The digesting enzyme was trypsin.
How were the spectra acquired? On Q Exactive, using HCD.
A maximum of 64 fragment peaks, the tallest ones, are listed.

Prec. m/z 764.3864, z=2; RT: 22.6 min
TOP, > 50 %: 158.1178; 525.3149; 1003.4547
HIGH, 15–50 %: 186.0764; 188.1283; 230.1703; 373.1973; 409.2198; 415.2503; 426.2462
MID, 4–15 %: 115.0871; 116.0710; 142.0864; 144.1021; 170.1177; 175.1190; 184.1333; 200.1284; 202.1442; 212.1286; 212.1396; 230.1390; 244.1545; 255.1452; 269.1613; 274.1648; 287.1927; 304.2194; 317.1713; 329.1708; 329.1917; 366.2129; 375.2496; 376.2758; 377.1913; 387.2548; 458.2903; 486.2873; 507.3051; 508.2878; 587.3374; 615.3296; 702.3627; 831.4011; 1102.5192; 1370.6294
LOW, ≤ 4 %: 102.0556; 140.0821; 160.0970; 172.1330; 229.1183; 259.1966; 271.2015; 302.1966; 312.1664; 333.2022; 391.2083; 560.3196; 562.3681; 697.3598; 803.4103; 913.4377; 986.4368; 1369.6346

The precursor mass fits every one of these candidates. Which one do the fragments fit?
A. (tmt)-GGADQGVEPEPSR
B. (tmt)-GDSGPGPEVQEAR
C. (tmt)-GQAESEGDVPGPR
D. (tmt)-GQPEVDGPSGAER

C. Counting the matched b and y ions gives 3 for A, 2 for B, 14 for C and 3 for D.

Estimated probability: 99%
Explained peaks: y1 = 175.1190; y3 = 329.1917; y4 = 426.2462; y5 = 525.3149; y7 = 697.3598; y9 = 913.4377; b1 = 287.1927; b2 = 415.2503; b3 = 486.2873; b4 = 615.3296; b5 = 702.3627; b6 = 831.4011; b8 = 1003.4547; b9 = 1102.5192; y2-NH3 = 255.1452; y3-NH3 = 312.1664; y4-NH3 = 409.2198; y5-NH3 = 508.2878; a1 = 259.1966; a2 = 387.2548; a3 = 458.2903; a4 = 587.3374; a6 = 803.4103; imm. E = 102.0556; intact tag = 230.1703